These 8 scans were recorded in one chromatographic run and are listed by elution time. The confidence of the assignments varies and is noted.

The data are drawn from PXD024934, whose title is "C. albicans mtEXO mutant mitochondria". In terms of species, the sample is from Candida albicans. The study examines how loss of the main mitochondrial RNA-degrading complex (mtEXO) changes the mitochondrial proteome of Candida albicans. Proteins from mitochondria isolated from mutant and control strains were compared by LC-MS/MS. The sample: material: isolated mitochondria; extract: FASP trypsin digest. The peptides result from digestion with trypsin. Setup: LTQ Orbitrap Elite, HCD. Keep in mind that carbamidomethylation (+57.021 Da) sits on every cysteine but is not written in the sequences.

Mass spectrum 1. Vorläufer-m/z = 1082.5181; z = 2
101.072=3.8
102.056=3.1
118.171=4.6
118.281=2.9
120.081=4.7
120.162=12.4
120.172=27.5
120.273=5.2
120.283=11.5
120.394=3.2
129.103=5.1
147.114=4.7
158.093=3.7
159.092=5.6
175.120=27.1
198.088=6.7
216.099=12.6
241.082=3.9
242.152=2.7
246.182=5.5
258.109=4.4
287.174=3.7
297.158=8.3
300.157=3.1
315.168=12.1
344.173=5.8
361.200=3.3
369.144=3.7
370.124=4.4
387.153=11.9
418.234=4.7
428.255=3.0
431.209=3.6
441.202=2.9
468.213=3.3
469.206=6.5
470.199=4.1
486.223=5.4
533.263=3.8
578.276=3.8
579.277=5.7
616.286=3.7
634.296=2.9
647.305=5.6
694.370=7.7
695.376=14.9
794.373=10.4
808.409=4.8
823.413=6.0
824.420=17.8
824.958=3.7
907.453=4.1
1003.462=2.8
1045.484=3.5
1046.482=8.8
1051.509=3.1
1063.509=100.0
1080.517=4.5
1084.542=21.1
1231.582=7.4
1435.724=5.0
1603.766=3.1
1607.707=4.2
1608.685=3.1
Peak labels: y1 (147.114), y2 (246.182), y4 (418.234), y5 (533.263), y6 (647.305), y7 (794.373), y8 (907.453), y14 (1607.707), b2 (216.099), b3 (315.168), b4 (428.255), y1-H2O (129.103), b2-H2O (198.088), b3-H2O (297.158), a3 (287.174), Q immonium (101.072), E immonium (102.056), F immonium (120.081)
Match: NTVLQNNNNDEIFNDGDVK as its M+1 isotope
Estimated probability: 0.85

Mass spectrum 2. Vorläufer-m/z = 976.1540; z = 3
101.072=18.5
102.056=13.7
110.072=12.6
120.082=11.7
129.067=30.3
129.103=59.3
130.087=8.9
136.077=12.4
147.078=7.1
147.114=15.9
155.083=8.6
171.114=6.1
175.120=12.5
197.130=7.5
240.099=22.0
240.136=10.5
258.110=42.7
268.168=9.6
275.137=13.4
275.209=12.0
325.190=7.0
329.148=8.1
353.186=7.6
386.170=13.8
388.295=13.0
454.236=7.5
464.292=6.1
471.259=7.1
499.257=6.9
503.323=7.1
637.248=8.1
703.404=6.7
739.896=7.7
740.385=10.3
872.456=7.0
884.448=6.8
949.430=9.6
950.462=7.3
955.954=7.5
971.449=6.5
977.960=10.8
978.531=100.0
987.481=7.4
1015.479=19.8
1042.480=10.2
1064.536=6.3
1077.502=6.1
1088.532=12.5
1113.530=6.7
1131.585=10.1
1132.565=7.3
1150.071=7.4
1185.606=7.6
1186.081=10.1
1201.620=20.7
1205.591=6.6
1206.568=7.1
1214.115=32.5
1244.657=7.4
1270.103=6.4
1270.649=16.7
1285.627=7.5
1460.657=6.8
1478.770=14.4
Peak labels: y1 (147.114), y2 (275.209), y3 (388.295), y4 (503.323), y6 (703.404), y9 (1131.585), y10 (1244.657), y12 (1478.770), y12++ (739.896), y19++ (1150.071), y20++ (1185.606), y21++ (1214.115), y22++ (1270.649), b2 (129.067), b3 (258.110), b4 (386.170), b5 (499.257), y1-H2O (129.103), y1-NH3 (130.087), y7-NH3 (872.456), y21-NH3++ (1205.591), b3-H2O (240.099), a2 (101.072), a5 (471.259), int LG (171.114), int AEQ (329.148), E immonium (102.056), H immonium (110.072), Y immonium (136.077)
Match: GAEQLGAGDVEKEYPHLNQWAEDIKK as its M+1 isotope
Estimated probability: 0.99

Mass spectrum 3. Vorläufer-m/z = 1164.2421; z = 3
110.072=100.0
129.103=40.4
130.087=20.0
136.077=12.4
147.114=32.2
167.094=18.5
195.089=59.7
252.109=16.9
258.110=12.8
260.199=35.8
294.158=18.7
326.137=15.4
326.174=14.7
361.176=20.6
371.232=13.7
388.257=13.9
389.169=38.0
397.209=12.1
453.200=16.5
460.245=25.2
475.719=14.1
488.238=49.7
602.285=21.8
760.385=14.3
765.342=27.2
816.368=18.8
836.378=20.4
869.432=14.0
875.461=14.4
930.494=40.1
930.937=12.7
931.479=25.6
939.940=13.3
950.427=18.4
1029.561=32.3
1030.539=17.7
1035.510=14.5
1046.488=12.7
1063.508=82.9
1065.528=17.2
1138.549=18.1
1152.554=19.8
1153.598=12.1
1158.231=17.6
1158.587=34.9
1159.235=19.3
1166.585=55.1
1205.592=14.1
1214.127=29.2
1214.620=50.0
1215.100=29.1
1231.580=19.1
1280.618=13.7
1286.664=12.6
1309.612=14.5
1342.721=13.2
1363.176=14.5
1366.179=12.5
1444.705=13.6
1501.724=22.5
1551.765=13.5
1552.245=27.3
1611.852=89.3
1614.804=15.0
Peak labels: y1 (147.114), y2 (260.199), y3 (388.257), y6 (760.385), y8 (930.494), y9 (1029.561), y11 (1286.664), y14 (1611.852), y21++ (1214.127), y24++ (1363.176), y25++ (1444.705), y26++ (1501.724), b2 (195.089), b3 (252.109), b4 (389.169), b5 (488.238), b6 (602.285), b7 (765.342), b8 (836.378), b9 (950.427), b9++ (475.719), b10 (1063.508), b17++ (939.940), b23++ (1280.618), y1-H2O (129.103), y1-NH3 (130.087), y3-NH3 (371.232), y21-NH3++ (1205.592), b10-NH3 (1046.488), b17-H2O++ (930.937), a2 (167.094), a4 (361.176), a5 (460.245), a10 (1035.510), parent-NH3+++ (1158.231), int EQ (258.110), int GHV (294.158), int PEV (326.174), int PEVA (397.209), H immonium (110.072), Y immonium (136.077), y21++ isotope (1214.620)
Match: GHGHVNYANIPSVMYTHPEVAWVGLNEEQLK as its M+1 isotope
Estimated probability: 0.99

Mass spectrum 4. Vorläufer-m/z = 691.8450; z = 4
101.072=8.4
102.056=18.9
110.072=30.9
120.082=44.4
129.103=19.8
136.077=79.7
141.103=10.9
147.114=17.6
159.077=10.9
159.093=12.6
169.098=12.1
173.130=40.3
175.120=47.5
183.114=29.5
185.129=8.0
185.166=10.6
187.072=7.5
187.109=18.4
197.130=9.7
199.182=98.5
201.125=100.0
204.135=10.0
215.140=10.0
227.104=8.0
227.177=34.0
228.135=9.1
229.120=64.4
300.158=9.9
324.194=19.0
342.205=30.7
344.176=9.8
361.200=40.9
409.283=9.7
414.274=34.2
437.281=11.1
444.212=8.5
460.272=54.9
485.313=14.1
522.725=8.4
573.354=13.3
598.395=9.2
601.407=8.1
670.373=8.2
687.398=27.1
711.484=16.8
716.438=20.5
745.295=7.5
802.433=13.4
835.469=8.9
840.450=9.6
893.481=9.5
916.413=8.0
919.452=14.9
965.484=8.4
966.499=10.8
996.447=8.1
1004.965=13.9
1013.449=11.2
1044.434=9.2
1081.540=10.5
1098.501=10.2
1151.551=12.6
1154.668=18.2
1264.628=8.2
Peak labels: y1 (175.120), y2 (361.200), y3 (460.272), y4 (573.354), y5 (687.398), y6 (802.433), y7 (965.484), y9 (1151.551), y10 (1264.628), y16++ (1004.965), b2 (229.120), b3 (342.205), y2-NH3 (344.176), y5-NH3 (670.373), y16-NH3++ (996.447), b3-H2O (324.194), b4-H2O (437.281), a1 (102.056), a2 (201.125), int AP-CO (141.103), int DA-CO (159.077), int AP (169.098), int DA (187.072), int LI-CO (199.182), int PE (227.104), int LI (227.177), int NL (228.135), int LDA (300.158), int PEDHHE (745.295), H immonium (110.072), Y immonium (136.077), W immonium (159.093)
Match: EVLILDAPEDHHEIGEYDNLVWR as its M+2 isotope
Estimated probability: 0.99

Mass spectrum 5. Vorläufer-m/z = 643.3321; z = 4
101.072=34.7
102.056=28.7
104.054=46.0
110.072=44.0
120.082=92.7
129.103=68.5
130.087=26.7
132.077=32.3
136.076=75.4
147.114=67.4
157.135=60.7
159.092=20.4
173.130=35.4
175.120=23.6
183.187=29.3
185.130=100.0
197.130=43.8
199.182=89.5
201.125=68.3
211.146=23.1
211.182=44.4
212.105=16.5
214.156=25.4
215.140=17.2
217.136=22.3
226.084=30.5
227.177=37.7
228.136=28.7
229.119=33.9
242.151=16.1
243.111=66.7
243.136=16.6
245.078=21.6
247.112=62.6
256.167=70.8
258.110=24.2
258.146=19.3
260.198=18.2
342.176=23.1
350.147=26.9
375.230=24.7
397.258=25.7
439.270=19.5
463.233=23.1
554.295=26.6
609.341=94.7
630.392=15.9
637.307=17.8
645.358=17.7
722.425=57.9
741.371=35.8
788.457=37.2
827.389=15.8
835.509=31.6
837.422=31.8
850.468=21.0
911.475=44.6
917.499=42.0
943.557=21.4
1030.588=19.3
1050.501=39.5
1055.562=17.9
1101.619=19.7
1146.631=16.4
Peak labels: y1 (147.114), y2 (260.198), y3 (397.258), y5 (609.341), y6 (722.425), y7 (835.509), b2 (242.151), y1-H2O (129.103), y1-NH3 (130.087), a1 (101.072), a2 (214.156), int PDH (350.147), int LPDH (463.233), E immonium (102.056), M immonium (104.054), H immonium (110.072), Y immonium (136.076)
Match: QLDEELKDYLNQNMILPDHLK as its M+1 isotope
Estimated probability: 0.70
Competing matches: QLDEELKDYLN(+0.98)QNMILPDHLK, 0.05; Q(+0.98)LDEELKDYLNQNMILPDHLK, 0.05

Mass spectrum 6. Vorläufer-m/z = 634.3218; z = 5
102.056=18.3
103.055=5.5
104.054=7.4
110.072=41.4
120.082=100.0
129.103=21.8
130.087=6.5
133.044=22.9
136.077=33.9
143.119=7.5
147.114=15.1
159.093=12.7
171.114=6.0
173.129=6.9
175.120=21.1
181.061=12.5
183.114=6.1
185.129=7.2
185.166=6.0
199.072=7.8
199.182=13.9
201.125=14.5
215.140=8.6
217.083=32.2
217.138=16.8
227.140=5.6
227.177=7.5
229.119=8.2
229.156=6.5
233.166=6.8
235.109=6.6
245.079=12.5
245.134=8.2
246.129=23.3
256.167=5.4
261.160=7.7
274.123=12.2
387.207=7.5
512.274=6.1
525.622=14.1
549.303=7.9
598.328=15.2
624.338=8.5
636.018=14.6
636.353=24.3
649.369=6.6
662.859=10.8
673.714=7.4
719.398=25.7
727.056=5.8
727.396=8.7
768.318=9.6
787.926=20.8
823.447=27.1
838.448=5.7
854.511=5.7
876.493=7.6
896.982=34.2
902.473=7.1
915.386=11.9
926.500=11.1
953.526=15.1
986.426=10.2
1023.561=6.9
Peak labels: y1 (175.120), y8 (926.500), y11++ (662.859), y12++ (719.398), y13++ (787.926), y13+++ (525.622), y14++ (823.447), y14+++ (549.303), y15++ (896.982), y15+++ (598.328), y16++ (953.526), y16+++ (636.018), y17+++ (673.714), y18+++ (727.056), b2 (245.079), b7 (768.318), b8 (915.386), b9 (986.426), a2 (217.083), int GL-CO (143.119), int GL (171.114), int LL-CO (199.182), int VE-CO (201.125), int LL (227.177), int VE (229.119), int LF-CO (233.166), int CL-CO (246.129), int LF (261.160), int CL (274.123), int CLL (387.207), E immonium (102.056), H immonium (110.072), F immonium (120.082), C(cam) immonium (133.044), y16+++ isotope (636.353), y18+++ isotope (727.396)
Match: DEGLHTDFACLLFAHLQNRPSPEIVER as its M+3 isotope
Estimated probability: 0.99

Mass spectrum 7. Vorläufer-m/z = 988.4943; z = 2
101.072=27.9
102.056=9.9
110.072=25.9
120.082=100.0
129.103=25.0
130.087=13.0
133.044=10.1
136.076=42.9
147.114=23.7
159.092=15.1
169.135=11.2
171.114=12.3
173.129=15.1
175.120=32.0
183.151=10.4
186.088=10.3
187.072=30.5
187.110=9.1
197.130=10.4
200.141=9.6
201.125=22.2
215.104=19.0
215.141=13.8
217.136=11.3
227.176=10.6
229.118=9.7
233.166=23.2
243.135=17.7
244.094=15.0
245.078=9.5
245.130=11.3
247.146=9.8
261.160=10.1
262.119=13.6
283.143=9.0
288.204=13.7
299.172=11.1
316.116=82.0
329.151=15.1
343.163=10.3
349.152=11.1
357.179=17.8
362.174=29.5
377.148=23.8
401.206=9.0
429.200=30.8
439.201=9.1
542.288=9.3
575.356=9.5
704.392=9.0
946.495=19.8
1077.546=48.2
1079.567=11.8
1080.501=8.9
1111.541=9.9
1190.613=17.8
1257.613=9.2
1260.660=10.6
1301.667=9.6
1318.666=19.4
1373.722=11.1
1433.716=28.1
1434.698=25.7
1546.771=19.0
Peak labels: y1 (175.120), y2 (288.204), y5 (575.356), y6 (704.392), y8 (946.495), y9 (1077.546), y10 (1190.613), y11 (1318.666), y12 (1433.716), y13 (1546.771), b2 (187.072), b3 (316.116), b4 (429.200), b5 (542.288), y11-NH3 (1301.667), a4 (401.206), int IDQ (357.179), Q immonium (101.072), E immonium (102.056)
Match: ADEIIDQLMNQESSILR as its M+1 isotope
Estimated probability: 0.95

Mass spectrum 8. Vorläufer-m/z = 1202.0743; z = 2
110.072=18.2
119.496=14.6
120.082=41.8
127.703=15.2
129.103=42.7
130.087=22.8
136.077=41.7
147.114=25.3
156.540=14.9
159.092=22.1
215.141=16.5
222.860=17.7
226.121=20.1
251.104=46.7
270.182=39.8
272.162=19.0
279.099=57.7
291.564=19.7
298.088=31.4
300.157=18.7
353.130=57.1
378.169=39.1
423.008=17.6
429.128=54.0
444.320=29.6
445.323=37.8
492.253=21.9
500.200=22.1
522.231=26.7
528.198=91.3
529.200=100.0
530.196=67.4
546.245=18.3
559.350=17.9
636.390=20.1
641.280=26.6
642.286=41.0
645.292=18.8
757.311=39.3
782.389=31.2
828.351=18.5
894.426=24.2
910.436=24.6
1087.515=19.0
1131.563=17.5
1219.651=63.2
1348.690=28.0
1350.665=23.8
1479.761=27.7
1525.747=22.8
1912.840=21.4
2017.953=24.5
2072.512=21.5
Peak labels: y1 (147.114), y4 (522.231), y6 (782.389), y7 (910.436), y10 (1219.651), y11 (1348.690), y12 (1479.761), b2 (279.099), b3 (378.169), y1-H2O (129.103), y1-NH3 (130.087), a2 (251.104), F immonium (120.082), Y immonium (136.077)
Match: DYVLSCNAMEPVLQLFNCTK as its M+1 isotope
Estimated probability: 0.85